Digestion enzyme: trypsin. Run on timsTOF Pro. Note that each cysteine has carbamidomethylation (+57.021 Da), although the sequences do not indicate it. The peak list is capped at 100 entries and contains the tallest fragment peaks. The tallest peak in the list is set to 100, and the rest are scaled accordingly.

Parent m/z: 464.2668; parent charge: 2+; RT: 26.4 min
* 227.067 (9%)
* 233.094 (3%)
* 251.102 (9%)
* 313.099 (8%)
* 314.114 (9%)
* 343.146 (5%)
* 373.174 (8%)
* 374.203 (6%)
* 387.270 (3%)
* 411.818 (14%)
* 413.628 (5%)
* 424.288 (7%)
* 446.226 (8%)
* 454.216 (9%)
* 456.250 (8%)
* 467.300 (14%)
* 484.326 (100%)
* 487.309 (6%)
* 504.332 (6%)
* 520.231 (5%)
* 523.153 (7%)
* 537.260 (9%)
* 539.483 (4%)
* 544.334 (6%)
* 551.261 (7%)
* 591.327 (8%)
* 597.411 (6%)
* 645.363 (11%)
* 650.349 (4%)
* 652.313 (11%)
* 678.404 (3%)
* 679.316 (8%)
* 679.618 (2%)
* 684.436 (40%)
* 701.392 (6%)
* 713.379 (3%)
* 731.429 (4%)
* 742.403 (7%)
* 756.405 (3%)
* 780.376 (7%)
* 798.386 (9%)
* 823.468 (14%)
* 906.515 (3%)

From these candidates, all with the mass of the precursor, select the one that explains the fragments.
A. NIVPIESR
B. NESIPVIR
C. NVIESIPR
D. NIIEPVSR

B - NESIPVIR. Matching b and y ions: 0 for A, 4 for B, 1 for C and 0 for D.

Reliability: confident
Fragment matches: 387.27 -> y3 +VIR; 484.33 -> y4 +P; 597.41 -> y5 +I; 684.44 -> y6 +S; 467.30 -> y4-NH3; 227.07 -> b2-NH3